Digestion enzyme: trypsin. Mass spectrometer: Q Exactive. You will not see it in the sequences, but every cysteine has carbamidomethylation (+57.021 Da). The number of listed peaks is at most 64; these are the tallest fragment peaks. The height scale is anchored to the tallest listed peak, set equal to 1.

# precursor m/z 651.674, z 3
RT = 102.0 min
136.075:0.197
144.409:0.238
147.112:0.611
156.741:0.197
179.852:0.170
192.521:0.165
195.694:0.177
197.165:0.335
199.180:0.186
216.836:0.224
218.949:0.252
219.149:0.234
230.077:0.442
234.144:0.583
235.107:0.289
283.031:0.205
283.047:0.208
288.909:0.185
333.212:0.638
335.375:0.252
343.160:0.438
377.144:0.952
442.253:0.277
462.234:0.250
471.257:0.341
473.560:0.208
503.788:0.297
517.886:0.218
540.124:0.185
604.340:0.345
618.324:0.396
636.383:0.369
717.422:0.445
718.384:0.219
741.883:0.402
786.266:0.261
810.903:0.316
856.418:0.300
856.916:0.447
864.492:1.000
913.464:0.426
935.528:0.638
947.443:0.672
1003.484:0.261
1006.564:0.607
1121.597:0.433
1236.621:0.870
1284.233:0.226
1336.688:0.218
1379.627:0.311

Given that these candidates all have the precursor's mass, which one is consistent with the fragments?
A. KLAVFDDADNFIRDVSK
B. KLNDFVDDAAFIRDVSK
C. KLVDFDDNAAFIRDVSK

KLNDFVDDAAFIRDVSK, candidate B. Ion types: b and y; matched: 8 for A, 17 for B and 14 for C.

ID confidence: secure, 99%
Assignments:
147.112,y1
234.144,y2
333.212,y3
604.340,y5
717.422,y6
864.492,y7
935.528,y8
1006.564,y9
503.788,y9²⁺
1121.597,y10
1236.621,y11
741.883,y13²⁺
856.418,y15²⁺
471.257,b4
618.324,b5
947.443,b8
810.903,b14²⁺
230.077,int ND
343.160,int LND
377.144,int NDF
856.916,y15²⁺ iso1